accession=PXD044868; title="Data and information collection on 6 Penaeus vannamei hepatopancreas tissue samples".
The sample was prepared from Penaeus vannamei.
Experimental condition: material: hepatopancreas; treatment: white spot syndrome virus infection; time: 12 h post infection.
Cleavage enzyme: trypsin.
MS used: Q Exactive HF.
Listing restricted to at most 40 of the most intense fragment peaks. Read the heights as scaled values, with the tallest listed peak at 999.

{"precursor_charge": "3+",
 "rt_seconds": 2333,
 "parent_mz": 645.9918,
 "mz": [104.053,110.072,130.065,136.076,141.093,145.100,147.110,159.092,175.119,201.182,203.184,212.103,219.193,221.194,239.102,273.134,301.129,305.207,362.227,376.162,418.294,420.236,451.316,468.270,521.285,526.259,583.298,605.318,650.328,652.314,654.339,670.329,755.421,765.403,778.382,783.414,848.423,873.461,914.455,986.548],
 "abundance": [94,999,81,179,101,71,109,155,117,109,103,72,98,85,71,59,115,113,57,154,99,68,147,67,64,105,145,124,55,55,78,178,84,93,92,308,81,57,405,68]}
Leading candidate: (itraq8)-DGQWGPNVQEFQAR
Probability: 90%
PTMs: an iTRAQ 8-plex tag on the N-terminus | Monoisotopic mass: 1934.9542 Da | Precursor mass error: -0.3 ppm | Explained intensity: 14% | Bonds covered: 7 of 13 | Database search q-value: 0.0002 | Neutral mass: 1934.954 Da | Order not shown by the fragments: G2-Q3, W4-G5, P6-V8, F11-A13
Interpreted peaks:
| m/z | ion |
|---|---|
| 175.119 | y1 |
| 521.285 | y4 |
| 650.328 | y5 |
| 778.382 | y6 |
| 420.236 | b1 |
| 605.318 | b3 |
| 848.423 | b5 |
| 159.092 | immonium W |